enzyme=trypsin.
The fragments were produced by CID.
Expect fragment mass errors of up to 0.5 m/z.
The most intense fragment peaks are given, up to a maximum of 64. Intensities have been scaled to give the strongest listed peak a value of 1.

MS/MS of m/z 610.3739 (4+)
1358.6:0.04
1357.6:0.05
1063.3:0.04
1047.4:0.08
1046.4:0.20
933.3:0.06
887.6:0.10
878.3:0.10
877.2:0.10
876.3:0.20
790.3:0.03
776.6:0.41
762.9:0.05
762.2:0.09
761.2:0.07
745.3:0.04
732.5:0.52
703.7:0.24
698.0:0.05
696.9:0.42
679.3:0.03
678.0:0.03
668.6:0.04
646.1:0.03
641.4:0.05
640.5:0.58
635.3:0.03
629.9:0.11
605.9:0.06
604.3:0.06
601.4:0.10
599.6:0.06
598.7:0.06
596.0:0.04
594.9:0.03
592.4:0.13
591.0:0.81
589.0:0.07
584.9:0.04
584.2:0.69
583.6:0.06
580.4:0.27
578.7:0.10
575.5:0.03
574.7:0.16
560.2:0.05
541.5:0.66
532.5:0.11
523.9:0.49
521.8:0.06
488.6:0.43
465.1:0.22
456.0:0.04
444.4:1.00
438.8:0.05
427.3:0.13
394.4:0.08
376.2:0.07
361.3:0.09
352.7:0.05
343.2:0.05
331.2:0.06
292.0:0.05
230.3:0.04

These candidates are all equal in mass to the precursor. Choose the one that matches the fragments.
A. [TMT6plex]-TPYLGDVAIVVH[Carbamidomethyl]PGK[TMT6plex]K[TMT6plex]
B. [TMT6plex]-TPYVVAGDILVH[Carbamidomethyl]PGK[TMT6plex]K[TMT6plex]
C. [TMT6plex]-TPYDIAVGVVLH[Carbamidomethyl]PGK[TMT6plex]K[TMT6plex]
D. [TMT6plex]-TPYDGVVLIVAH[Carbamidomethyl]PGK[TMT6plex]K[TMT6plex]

A

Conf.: 90%
Annotated peaks: 376.2 (y1), 790.3 (y3), 887.6 (y4), 444.4 (y4++), 541.5 (y5++), 640.5 (y7++), 696.9 (y8++), 465.1 (y8+++), 732.5 (y9++), 488.6 (y9+++), 703.7 (y15+++), 331.2 (b1), 761.2 (b5), 876.3 (b6), 1046.4 (b8), 523.9 (b8++), 580.4 (b9++), 629.9 (b10++), 1357.6 (b11), 679.3 (b11++), 776.6 (b12++), 591.0 (y6++ or b3), 605.9 (precursor-H2O++++), 877.2 (b6 isotope), 1047.4 (b8 isotope), 1358.6 (b11 isotope)